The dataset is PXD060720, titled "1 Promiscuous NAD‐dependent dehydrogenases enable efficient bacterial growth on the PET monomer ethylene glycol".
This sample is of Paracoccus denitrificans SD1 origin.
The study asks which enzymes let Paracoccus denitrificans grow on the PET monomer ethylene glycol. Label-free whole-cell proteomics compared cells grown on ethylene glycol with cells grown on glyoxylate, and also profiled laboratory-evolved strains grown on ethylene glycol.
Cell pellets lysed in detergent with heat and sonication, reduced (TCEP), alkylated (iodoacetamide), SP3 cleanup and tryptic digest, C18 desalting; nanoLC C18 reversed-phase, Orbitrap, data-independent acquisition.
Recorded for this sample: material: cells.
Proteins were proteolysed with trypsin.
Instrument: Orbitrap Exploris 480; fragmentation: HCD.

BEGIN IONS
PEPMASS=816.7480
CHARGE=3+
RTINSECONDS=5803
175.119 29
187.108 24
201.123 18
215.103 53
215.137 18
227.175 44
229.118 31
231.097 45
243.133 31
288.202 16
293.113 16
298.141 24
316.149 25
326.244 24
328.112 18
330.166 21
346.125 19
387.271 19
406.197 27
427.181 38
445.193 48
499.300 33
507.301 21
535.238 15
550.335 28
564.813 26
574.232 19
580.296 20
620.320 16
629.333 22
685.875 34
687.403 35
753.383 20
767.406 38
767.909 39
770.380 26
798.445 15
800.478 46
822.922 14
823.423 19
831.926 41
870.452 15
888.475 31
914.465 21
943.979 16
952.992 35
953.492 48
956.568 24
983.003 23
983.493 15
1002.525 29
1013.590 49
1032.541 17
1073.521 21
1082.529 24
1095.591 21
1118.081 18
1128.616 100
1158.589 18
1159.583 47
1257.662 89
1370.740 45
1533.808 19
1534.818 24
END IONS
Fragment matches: 175.119 is y1 | 288.202 is y2 | 387.271 is y3 | 550.335 is y4 | 800.478 is y6 | 956.568 is y8 | 1013.590 is y9 | 507.301 is y9++ | 1128.616 is y10 | 564.813 is y10++ | 1257.662 is y11 | 629.333 is y11++ | 1370.740 is y12 | 685.875 is y12++ | 1533.808 is y13 | 767.406 is y13++ | 831.926 is y14++ | 888.475 is y15++ | 952.992 is y16++ | 1002.525 is y17++ | 215.103 is b2 | 316.149 is b3 | 445.193 is b4 | 822.922 is y14-H2O++ | 943.979 is y16-H2O++ | 298.141 is b3-H2O | 427.181 is b4-H2O | 187.108 is a2 | 201.123 is int EV-CO | 215.137 is int EI-CO | 229.118 is int EV | 231.097 is int TE | 243.133 is int EI | 293.113 is int EY | 328.112 is int DTE-H2O | 330.166 is int TEV | 346.125 is int DTE | 406.197 is int IEY | 535.238 is int EIEY | 767.909 is y13++ iso1 | 823.423 is y14-H2O++ iso1 | 953.492 is y16++ iso1 | 1534.818 is y13 iso1
Potential peptides:
* VDTEVEIEYLEN[Deamidated]GGVLHYVLR (almost certain)
Modifications: deamidation on N12
Calculated mass: 2447.2220 Da
Share of listed intensity explained: 74%
Bond coverage: 17 of 20
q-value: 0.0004
Residues whose order the peaks leave open: V1-D2, G14-V15, L16-H17